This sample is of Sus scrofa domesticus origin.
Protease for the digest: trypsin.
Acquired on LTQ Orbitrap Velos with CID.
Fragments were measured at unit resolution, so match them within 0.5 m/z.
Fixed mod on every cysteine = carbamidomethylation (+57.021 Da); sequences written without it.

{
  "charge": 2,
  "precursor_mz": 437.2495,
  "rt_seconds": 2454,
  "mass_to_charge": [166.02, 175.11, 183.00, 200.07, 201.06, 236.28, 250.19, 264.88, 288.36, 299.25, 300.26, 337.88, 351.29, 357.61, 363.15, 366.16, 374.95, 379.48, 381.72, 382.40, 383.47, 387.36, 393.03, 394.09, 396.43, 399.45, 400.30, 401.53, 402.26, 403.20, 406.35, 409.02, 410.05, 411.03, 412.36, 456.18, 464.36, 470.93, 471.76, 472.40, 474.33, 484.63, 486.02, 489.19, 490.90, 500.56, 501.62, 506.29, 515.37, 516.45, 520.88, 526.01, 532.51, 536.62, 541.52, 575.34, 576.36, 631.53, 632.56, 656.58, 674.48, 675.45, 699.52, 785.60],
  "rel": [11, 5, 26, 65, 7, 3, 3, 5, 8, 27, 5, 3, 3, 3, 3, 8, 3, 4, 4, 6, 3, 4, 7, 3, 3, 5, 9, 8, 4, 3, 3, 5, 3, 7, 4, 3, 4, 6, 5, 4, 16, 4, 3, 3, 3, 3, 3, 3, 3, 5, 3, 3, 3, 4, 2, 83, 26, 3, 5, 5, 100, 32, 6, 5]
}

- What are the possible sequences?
  AQVTWLR - 99%

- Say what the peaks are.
  * 175.11 = y1
* 183.00 = b2-NH3
* 200.07 = b2
* 299.25 = b3
* 400.30 = b4
* 474.33 = y3
* 575.34 = y4
* 576.36 = y4 13C
* 674.48 = y5
* 675.45 = y5 13C
* 699.52 = b6

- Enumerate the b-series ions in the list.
  b2, b3, b4 and b6.

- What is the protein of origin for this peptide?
  Coiled-coil domain containing 40 (A0A8D1R630), residues 602 to 608 (other genes whose proteins hold it: 13).

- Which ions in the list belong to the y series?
  y1, y3, y4 and y5.

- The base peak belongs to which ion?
  At m/z 674.48: y5, corresponding to the last 5 residues (VTWLR), charge 1+.